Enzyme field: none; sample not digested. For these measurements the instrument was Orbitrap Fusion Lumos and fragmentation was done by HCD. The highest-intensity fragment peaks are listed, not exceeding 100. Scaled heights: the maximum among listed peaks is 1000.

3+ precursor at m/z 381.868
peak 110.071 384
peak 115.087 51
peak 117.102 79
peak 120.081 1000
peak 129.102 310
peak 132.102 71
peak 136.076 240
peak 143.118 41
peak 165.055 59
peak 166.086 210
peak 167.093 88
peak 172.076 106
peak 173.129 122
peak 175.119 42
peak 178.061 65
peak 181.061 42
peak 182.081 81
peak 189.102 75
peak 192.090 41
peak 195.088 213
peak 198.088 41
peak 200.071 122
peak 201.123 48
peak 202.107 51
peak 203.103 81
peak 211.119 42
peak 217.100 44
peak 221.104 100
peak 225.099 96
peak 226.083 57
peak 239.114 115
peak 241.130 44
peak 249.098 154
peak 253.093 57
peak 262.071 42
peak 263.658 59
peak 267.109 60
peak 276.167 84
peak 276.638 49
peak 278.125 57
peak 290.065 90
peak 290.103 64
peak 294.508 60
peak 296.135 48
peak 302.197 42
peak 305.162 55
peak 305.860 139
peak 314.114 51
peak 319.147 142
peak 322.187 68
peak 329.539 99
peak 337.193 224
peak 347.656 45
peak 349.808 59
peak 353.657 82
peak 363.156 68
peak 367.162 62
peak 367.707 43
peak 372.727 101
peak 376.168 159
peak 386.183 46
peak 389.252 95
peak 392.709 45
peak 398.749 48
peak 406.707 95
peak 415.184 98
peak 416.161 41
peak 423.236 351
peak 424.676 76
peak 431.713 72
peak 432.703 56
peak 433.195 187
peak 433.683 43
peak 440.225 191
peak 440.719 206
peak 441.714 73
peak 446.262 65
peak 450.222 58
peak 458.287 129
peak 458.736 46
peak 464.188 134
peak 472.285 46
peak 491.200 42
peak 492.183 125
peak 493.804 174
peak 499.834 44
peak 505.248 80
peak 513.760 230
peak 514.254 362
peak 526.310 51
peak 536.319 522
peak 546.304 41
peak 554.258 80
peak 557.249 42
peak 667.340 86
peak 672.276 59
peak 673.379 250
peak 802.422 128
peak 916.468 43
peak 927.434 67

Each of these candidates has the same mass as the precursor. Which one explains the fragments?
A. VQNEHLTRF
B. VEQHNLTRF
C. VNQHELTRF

VQNEHLTRF, option A. Matched b and y fragment ions: 9 for A, 4 for B and 5 for C.

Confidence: 99%
Fragment annotation: immonium F 120.081, y4 536.319, immonium H 110.071, y8-NH3++ 514.254, y3 423.236, y5 673.379, y8-H2O++ 513.760, y5++ 337.193, y1 166.086, y6 802.422, y2 322.187, y7-NH3++ 450.222, y2-NH3 305.162, y7++ 458.736, y6-H2O++ 392.709, y7 916.468